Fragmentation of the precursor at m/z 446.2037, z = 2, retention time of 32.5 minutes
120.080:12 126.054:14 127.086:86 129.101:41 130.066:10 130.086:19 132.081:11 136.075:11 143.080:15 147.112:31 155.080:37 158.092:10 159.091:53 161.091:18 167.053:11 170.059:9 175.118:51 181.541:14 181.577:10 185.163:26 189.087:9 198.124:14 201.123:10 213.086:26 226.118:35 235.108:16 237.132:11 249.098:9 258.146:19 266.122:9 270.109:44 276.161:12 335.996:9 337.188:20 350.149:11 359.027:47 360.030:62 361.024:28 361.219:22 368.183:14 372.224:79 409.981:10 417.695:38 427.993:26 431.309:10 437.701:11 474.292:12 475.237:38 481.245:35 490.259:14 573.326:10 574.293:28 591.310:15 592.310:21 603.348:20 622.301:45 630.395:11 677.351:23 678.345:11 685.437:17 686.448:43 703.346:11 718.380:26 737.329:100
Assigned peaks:
737.329,y6
127.086,a2
372.224,y3
622.301,y5
270.109,b3
129.101,y1-H2O
475.237,y4
417.695,y7++
155.080,b2
147.112,y1
258.146,y2-NH3
130.086,y1-NH3
120.080,immonium F
Putative peptide: GPDFCPQK
Assignment confidence: 99%
Also possible: none in contention
Mods: none | Chemical formula: C39H58N10O12S | Calculated mass: 890.3956 Da | Precursor error: -3.1 ppm | Species: Homo sapiens | Order not fixed by the main ion series: P6-Q7

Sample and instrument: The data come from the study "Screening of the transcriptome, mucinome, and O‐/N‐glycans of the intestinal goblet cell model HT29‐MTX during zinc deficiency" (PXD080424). Derived from Homo sapiens. The digesting enzyme was trypsin. MS2 spectra: HCD, acquired on Orbitrap Eclipse.